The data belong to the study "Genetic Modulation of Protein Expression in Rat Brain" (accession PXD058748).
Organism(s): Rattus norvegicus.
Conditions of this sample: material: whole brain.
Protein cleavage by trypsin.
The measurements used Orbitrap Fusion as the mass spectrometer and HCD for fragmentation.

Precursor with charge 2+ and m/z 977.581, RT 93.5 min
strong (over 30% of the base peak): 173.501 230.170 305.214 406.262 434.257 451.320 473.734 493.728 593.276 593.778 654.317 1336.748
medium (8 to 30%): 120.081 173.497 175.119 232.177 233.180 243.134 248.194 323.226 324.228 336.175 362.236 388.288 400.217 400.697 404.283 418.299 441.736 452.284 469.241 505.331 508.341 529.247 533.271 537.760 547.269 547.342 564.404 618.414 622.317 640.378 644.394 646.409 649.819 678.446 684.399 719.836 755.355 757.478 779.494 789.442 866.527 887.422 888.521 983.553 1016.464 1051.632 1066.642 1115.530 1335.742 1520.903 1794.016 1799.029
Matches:
  (+304.21)-EPLLMSISTNLK(+304.21)	very high
Modified residues: a TMTpro tag on the N-terminus and a TMTpro tag on K12
Formula: C75[13C]14H154N16[15N]4O25S
Calculated mass: 1953.1466 Da
Matched intensity: 34%
Bonds covered: 9 of 11
Source protein: CCR4-NOT transcription complex, subunit 1 (Cnot1, G3V7M0)
Residues: 1459-1470
Organism: Rattus norvegicus
Identified fragments:
mz,ion
305.214,cleaved tag
324.228,int(PLL)
406.262,a(1)
434.257,b(1)
451.320,y(1)
564.404,y(2)
644.394,b(3)
678.446,y(3)
757.478,b(4)
779.494,y(4)
866.527,y(5)
888.521,b(5)
1066.642,y(7)
1520.903,y(11)